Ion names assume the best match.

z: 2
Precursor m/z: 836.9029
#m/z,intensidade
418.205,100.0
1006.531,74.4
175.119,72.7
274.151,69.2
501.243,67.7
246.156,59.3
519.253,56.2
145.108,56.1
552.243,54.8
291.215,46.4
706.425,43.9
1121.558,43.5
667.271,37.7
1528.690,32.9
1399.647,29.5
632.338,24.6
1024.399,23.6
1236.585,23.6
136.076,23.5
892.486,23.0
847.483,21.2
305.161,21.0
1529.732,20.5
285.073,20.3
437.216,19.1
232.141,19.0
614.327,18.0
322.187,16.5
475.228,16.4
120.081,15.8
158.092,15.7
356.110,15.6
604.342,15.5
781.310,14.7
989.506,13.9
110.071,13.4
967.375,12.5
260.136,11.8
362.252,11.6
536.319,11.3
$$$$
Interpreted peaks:
y_9: 1006.531
y_1: 175.119
b_1: 274.151
a_1: 246.156
whole tag: 145.108
b_3: 552.243
y_6: 706.425
y_10: 1121.558
b_4: 667.271
y_12: 1399.647
b_8: 1024.399
y_11: 1236.585
Y immonium: 136.076
y_8: 892.486
y_2-NH3: 305.161
b_2: 437.216
y_2: 322.187
F immonium: 120.081
y_1-NH3: 158.092
b_5: 781.310
y_9-NH3: 989.506
b_7: 967.375
y_4: 536.319
Best candidate: [+144.1021]-EYDDNGEGITIFR [99%]
Calculated mass: 1671.7862 Da; Precursor error: +3.0 ppm; Intensity explained: 60%; Cleavages seen: 10 of 12; Taxon: Mus musculus; Precursor neutral mass: 1671.791 Da

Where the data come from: Species of origin: Mus musculus. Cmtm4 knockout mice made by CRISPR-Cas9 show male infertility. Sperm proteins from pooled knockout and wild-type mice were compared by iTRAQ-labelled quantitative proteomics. Proteins were subjected to digestion with trypsin. The experiment used Q Exactive as its mass spectrometer.